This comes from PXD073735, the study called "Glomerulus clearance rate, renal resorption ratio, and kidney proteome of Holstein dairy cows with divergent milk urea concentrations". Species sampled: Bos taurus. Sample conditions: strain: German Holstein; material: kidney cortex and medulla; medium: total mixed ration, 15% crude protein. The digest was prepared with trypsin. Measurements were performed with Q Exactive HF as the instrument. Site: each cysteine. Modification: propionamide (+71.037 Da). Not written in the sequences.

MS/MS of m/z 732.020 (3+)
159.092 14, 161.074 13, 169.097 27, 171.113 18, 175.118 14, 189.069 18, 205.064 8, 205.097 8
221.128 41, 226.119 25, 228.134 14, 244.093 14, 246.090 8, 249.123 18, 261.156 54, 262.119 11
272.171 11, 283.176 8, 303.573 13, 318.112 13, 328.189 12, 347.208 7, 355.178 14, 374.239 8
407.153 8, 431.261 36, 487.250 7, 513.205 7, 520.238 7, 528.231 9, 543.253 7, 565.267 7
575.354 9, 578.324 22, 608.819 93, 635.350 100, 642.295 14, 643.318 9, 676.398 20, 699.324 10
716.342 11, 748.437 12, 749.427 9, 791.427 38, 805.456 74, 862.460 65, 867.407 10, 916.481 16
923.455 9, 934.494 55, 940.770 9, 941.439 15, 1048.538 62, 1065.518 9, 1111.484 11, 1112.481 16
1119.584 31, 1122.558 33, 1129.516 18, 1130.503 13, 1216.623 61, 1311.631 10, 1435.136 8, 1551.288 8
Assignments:
* 261.156 = y2 +NK
* 374.239 = y3 +I
* 431.261 = y4 +G
* 578.324 = y5 +F
* 635.350 = y6 +G
* 748.437 = y7 +I
* 805.456 = y8 +G
* 934.494 = y9 +E
* 1122.558 = y11 +GM
* 171.113 = b2 +GI
* 228.134 = b3 +G
* 716.342 = b8
* 941.439 = b11 +PAG
* 1129.516 = b13 +MG
* 916.481 = y9-H2O
* 528.231 = b6-H2O
* 642.295 = b7-NH3
* 699.324 = b8-NH3
* 867.407 = b10-NH3
* 923.455 = b11-H2O
* 1065.518 = b13-CH4SO
* 1111.484 = b13-H2O
* 1112.481 = b13-NH3
* 161.074 = int GM-CO
* 169.097 = int PA
* 189.069 = int GM
* 205.064 = int GM[Oxidation]
* 205.097 = int GF
* 226.119 = int GPA
* 246.090 = int GMG
* 262.119 = int GFG
* 318.112 = int GME
Candidate peptides:
1. GIGM[Oxidation]GNLGPAGMGMEGIGFGINK (confidence 0.95)
Chemical formula: C93H152N26O29S3
Theoretical neutral mass: 2193.0381 Da
Explained intensity: 52%
Measured neutral mass: 2193.038 Da
Apparently also in the isolation window: TFPAWADTSILSR [z=2] - y1 175.118, b2 249.123, y5 575.354, y6 676.398, y7 791.427, y8 862.460, y9 1048.538, y10 1119.584, y11 1216.623